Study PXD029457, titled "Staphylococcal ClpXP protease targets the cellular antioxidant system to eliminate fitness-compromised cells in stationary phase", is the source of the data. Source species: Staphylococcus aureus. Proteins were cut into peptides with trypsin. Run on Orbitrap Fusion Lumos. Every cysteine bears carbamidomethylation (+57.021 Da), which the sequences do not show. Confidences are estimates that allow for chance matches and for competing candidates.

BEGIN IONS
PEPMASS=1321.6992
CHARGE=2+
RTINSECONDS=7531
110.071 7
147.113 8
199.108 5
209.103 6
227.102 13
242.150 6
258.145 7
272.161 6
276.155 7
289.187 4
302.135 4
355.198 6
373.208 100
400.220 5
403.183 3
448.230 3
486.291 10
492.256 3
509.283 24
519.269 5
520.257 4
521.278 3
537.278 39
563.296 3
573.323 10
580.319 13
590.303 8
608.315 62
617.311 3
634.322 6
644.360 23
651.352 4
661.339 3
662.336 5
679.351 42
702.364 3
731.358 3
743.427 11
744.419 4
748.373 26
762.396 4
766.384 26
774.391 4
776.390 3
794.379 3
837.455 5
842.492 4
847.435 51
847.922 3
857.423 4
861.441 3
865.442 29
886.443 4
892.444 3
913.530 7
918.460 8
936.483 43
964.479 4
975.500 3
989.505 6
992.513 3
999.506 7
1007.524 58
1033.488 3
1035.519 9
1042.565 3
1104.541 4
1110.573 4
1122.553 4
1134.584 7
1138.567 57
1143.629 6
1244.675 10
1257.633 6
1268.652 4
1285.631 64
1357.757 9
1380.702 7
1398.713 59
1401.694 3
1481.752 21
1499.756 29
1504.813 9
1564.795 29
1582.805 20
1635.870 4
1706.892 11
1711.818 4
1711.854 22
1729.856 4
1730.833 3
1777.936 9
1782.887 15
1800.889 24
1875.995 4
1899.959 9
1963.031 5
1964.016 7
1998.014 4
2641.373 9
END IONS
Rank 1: SALQHAASVAAMFLTTEAVVASIPEK (confident, 99%)
PTMs: none
Chemical formula: C117H192N30O37S
Precursor mass error: +2.0 ppm
Share of listed intensity explained: 86%
Observed mass: 2641.384 Da
Annotation: 373.208 is y3; 1285.631 is b13; 608.315 is b6; 1398.713 is b14; 1007.524 is b11; 1138.567 is b12; 847.435 is b9-H2O; 936.483 is b10; 679.351 is b7; 537.278 is b5; 1499.756 is b15; 865.442 is b9; 748.373 is b8-H2O; 766.384 is b8; 1800.889 is b18; 509.283 is a5; 644.360 is y6; 1711.854 is b17-H2O; 1481.752 is b15-H2O; 1582.805 is b16-H2O; 1782.887 is b18-H2O; 227.102 is int PE; 580.319 is a6; 1706.892 is y16; 743.427 is y7; 1244.675 is y12; 573.323 is y5; 486.291 is y4; 1899.959 is b19; 1357.757 is y13; 1777.936 is y17; 1504.813 is y14; 147.113 is y1; 590.303 is b6-H2O; 1964.016 is y19; 1380.702 is b14-H2O; 258.145 is y2-H2O; 276.155 is y2; 913.530 is y9; 110.071 is imm. H; 989.505 is b11-H2O; 634.322 is b13-H2O²⁺; 355.198 is y3-H2O; 272.161 is b3; 242.150 is int LQ; 1257.633 is a13; 209.103 is int HA; 1143.629 is y11; 400.220 is b4; 199.108 is int PE-CO; 837.455 is a9; 519.269 is b5-H2O; 1110.573 is a12; 1729.856 is b17; 1635.870 is y15; 842.492 is y8; 520.257 is b5-NH3; 651.352 is a7; 302.135 is int TEA; 1042.565 is y10; 892.444 is b18-NH3²⁺; 661.339 is b7-H2O; 403.183 is int TTEA